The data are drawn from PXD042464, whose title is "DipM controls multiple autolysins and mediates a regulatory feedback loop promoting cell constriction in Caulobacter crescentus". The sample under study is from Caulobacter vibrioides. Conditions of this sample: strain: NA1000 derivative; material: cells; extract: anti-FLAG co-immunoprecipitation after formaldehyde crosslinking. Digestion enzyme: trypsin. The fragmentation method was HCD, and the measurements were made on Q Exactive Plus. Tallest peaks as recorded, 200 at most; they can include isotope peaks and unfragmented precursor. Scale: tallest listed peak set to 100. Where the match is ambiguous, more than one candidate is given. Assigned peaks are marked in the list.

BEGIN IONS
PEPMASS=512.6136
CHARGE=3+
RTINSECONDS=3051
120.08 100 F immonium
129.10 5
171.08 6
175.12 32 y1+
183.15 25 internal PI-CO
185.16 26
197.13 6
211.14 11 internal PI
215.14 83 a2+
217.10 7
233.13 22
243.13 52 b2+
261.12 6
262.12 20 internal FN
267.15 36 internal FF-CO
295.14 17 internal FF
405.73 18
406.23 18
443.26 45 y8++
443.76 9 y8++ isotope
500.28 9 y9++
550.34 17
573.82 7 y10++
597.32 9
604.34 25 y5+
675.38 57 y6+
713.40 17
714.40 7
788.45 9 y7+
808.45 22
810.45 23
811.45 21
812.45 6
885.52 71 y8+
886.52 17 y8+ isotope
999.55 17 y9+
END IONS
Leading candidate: LEFFNPIASVKDR (confident, 99%)
Matched intensity: 73% | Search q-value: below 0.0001 | Protein match: cysteine synthase (CCNA_03740, A0A0H3CE62) | Residues: 54-66 | Species: Caulobacter vibrioides | Measured neutral mass: 1534.819 Da | Stretches of unproven order: L1-E2, S9-D12